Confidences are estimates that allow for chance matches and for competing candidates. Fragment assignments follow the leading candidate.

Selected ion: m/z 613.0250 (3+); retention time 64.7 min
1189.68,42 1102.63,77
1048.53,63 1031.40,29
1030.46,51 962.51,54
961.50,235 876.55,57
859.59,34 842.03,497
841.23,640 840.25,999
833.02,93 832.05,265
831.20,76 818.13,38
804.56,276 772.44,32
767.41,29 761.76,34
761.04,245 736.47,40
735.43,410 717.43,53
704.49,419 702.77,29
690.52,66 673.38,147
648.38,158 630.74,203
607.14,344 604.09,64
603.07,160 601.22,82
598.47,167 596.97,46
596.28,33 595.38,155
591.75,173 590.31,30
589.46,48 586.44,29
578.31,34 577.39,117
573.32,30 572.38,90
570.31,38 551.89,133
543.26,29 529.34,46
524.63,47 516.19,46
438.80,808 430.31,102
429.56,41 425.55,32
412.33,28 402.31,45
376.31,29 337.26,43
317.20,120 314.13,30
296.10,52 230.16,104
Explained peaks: b1 = 317.20, a2 = 402.31, b2-H2O = 412.33, b2 = 430.31, y7++ = 438.80, y9++ = 551.89, y4-NH3 = 572.38, y4-NH3 isotope = 573.32, b3 = 577.39, b3 isotope = 578.31, y4 = 589.46, y10++ = 595.38, prec-H2O+++ = 607.14, y11++ = 630.74, b4 = 648.38, y5-NH3 = 673.38, y5 = 690.52, y12++ = 704.49, b5-H2O = 717.43, b5 = 735.43, b5 isotope = 736.47, y13++ = 761.04, y6-NH3 = 772.44, a6 = 804.56, b12++ = 832.05, y7 = 876.55, b7 = 961.50, b7 isotope = 962.51, b8 = 1048.53, y9 = 1102.63, y10 = 1189.68
Likeliest peptide: (tmt)-SIFASPESVTGK(tmt)VG (fairly high, 90%)
Modified residues: a TMT 6/10/11-plex tag on the N-terminus and a TMT 6/10/11-plex tag on K12
Precursor mass error: +7.2 ppm
Protein's organism: Homo sapiens
Neutral mass: 1836.053 Da

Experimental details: Taxonomy: Homo sapiens. Recorded for this sample: run type: fraction series; strain: Jurkat; material: cells; health: T-cell acute lymphoblastic leukemia cell line; time: 4 hours; tmt channels: vehicle (DMSO) x3, ALV1 1 µM, ALV2 1 µM; fraction: 3. Enzyme used for proteolysis: trypsin. Which instrument and fragmentation? Orbitrap Fusion Lumos and CID. The fragment scans are low resolution (about ±0.5 m/z).